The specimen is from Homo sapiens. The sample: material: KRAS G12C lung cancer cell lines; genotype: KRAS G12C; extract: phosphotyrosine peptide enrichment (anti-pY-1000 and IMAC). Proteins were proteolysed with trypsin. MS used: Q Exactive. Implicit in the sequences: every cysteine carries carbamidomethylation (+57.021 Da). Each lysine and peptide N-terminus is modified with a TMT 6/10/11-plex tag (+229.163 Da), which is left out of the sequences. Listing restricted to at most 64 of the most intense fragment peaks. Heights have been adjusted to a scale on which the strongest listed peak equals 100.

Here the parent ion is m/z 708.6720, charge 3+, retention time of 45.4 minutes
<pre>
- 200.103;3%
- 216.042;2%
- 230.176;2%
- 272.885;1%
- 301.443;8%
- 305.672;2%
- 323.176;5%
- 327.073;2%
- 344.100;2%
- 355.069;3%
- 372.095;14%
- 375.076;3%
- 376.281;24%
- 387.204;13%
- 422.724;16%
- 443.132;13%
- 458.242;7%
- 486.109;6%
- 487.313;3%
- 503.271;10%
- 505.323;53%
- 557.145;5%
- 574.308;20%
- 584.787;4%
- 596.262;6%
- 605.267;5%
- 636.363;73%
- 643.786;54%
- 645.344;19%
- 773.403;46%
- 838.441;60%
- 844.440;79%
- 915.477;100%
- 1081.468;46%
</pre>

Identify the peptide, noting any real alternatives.
GTDAAQAAQY[Phospho]MAMEK (firm, 99%)

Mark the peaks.
200.103,internal AQ
216.042,Imm-Y(ph)
344.100,internal QY[Phospho]-28
372.095,internal QY[Phospho]
376.281,y1
443.132,internal AQY[Phospho]
487.313,y2-18
503.271,b3
505.323,y2
574.308,b4
596.262,y7-18^2
605.267,y7^2
636.363,y3
645.344,b5
773.403,b6
838.441,y5
844.440,b7
915.477,b8
1081.468,y6

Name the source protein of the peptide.
Sickle tail protein homolog (KIAA1217, Q5T5P2), residues 828 to 842.

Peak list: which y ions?
y1, y2, y3, y5, y6 and y7.

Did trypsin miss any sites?
Zero missed sites.